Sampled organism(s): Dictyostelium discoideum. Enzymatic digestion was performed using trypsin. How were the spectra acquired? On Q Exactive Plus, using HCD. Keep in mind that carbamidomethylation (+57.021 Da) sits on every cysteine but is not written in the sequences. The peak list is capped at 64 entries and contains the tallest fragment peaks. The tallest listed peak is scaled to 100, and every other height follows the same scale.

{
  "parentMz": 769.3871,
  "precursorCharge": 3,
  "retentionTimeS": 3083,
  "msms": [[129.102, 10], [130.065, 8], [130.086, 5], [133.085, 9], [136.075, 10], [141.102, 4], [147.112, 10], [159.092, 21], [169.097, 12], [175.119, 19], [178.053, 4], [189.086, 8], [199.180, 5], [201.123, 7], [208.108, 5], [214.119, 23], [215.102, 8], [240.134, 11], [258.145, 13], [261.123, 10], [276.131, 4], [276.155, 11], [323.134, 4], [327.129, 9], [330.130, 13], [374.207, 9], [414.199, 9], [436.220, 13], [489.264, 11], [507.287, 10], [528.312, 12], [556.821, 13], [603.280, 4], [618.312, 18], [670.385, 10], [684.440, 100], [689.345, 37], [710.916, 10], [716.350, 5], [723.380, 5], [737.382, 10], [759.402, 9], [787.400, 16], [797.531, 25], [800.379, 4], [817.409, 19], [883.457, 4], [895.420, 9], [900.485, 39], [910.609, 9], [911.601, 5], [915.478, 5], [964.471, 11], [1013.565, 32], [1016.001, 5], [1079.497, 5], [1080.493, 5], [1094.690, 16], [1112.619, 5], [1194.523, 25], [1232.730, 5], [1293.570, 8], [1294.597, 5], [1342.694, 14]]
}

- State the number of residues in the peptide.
  Residue count: 20.

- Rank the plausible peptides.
  LPYINDALIVDDFQAENVEK (almost certain, 99%)

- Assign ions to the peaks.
  147.112 y1
276.155 y2
489.264 y4
618.312 y5
689.345 y6
817.409 y7
964.471 y8
1079.497 y9
1194.523 y10
1293.570 y11
374.207 b3
716.350 b6
787.400 b7
900.485 b8
1013.565 b9
1112.619 b10
1342.694 b12
129.102 y1-18
130.086 y1-17
258.145 y2-18
800.379 y7-17
883.457 b8-17
759.402 a7
330.130 int(VDD)
414.199 int(INDA)
136.075 imm Y
1080.493 y9 13C

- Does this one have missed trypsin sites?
  No site was missed.

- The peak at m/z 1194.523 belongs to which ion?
  At m/z 1194.523 the ion is y10, which denotes the last 10 residues (DDFQAENVEK), charge 1+.

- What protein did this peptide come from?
  ATP synthase F(1) complex catalytic subunit beta, mitochondrial (atp5f1b, Q55CS9), residues 100 to 119.